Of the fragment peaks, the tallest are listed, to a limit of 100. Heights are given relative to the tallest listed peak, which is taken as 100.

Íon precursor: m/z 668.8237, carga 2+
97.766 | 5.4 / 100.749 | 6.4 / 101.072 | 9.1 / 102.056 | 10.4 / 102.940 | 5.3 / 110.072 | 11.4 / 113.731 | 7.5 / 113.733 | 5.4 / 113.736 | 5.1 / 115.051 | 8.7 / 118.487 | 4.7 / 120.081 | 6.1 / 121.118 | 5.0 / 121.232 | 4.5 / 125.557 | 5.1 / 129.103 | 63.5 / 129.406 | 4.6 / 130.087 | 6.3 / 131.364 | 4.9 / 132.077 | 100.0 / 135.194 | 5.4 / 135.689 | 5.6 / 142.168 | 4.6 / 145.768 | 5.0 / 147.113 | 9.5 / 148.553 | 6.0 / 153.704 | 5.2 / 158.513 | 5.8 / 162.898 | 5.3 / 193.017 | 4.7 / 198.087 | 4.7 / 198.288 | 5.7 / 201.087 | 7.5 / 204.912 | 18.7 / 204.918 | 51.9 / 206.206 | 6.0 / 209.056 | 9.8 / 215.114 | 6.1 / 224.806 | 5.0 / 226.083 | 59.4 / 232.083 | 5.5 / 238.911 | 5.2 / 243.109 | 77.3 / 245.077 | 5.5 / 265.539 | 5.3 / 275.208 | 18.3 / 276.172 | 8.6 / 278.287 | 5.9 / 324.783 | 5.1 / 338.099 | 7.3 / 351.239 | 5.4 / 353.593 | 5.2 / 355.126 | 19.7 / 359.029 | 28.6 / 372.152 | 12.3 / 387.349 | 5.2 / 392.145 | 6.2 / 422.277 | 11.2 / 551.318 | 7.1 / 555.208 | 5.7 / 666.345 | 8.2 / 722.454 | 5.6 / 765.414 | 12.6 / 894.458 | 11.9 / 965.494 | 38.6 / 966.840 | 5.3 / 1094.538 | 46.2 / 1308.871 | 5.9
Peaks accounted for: y1 = 147.11, y2 = 275.21, y3 = 422.28, y4 = 551.32, y5 = 666.35, y6 = 765.41, y7 = 894.46, y8 = 965.49, y9 = 1094.54, b2 = 243.11, b3 = 372.15, y1-H2O = 129.10, y1-NH3 = 130.09, b2-NH3 = 226.08, b3-NH3 = 355.13, b5-NH3 = 555.21, a2 = 215.11, int. DEF = 392.15, Q immonium = 101.07, E immonium = 102.06, F immonium = 120.08
Shortlist:
1) NQEAEVDEFKK | almost certain
Formula: C57H89N15O22
Calculated mass: 1335.6307 Da
Matched intensity: 50%
Cleavages seen: 9 of 10
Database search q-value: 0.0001
Neutral mass: 1335.633 Da

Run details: The protease used was trypsin. The data come from Q Exactive.